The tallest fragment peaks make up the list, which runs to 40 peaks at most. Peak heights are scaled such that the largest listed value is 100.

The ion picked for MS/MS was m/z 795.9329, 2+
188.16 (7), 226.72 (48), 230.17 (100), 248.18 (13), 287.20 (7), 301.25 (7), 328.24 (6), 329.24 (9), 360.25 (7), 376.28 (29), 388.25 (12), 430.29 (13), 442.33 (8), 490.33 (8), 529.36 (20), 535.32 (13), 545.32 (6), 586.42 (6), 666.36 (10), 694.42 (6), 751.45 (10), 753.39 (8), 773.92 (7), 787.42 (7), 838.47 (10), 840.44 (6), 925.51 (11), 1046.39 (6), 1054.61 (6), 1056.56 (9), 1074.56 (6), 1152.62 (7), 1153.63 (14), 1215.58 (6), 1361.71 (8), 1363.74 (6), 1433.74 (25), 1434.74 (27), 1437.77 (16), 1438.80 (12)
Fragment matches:
- y1 +K(tmt), 376.28
- y2 +N, 490.33
- y4 +GF, 694.42
- y5 +G, 751.45
- y6 +S, 838.47
- y7 +S, 925.51
- y8 +M, 1056.56
- b1 +(tmt)-G, 287.20
- b2 +T, 388.25
- b3 +F, 535.32
- b4 +M, 666.36
- b5 +S, 753.39
- b6 +S, 840.44
- b10, 1215.58
- a2, 360.25
- precursor-NH3++, 787.42
- intact tag, 230.17
Interpretation: (tmt)-GTFMSSGGFNK(tmt) (confidence 99%)
Mods: a TMT 6/10/11-plex tag on the N-terminus and a TMT 6/10/11-plex tag on K11 | Formula: C65[13C]8H113N15[15N]2O20S | Theoretical neutral mass: 1589.8278 Da | Precursor error: +14.8 ppm | Observed mass: 1589.851 Da

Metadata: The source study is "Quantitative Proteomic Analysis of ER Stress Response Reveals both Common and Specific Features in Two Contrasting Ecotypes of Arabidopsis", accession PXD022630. The analysed material came from Arabidopsis thaliana. The sample: material: whole seedlings. Enzyme: trypsin. Setup: Q Exactive, HCD.